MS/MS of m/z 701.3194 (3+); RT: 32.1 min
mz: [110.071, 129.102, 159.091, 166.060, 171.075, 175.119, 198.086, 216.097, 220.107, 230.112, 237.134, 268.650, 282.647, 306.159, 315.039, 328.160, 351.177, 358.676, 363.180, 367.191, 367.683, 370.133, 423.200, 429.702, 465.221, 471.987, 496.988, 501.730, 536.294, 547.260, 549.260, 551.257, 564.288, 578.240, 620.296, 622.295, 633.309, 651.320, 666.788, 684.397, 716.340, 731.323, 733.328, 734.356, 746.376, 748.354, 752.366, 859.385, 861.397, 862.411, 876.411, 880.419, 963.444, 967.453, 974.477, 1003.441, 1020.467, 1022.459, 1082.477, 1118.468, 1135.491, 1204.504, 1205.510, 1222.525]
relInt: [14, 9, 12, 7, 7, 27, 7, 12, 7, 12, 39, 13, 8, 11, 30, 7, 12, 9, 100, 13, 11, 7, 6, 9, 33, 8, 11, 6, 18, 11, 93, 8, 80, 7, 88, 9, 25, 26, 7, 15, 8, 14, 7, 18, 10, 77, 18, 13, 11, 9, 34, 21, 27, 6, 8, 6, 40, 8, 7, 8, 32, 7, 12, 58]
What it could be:
1. VHNNVSTQSN[Deamidated]GSQQAWGMR	confident
PTMs: deamidation on N10
Calculated mass: 2100.9395 Da
Share of listed intensity explained: 82%
Backbone bonds with an ion: 17 of 18
Source protein: Band 4.1-like protein 5 (EPB41L5, Q9HCM4)
Neutral mass: 2100.936 Da
Fragment annotation: 110.071 is imm H; 159.091 is imm W; 175.119 is y1; 198.086 is internal QS-H2O; 216.097 is internal QS; 230.112 is internal TQ; 237.134 is b2; 282.647 is b5++; 306.159 is y2; 328.160 is internal NNV; 351.177 is b3; 363.180 is y3; 367.683 is b7-H2O++; 465.221 is b4; 501.730 is y9-H2O++; 536.294 is a5; 547.260 is b5-NH3; 549.260 is y4; 564.288 is b5; 620.296 is y5; 633.309 is b6-H2O; 651.320 is b6; 666.788 is y12-H2O++; 731.323 is y6-NH3; 734.356 is b7-H2O; 748.354 is y6; 752.366 is b7; 859.385 is y7-NH3; 862.411 is b8-H2O; 876.411 is y7; 880.419 is b8; 963.444 is y8; 967.453 is b9; 1003.441 is y9-NH3; 1020.467 is y9; 1082.477 is b10; 1118.468 is y10-NH3; 1135.491 is y10; 1204.504 is y11-H2O; 1222.525 is y11

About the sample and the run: Sample from Homo sapiens. Note that fragmentation was by HCD.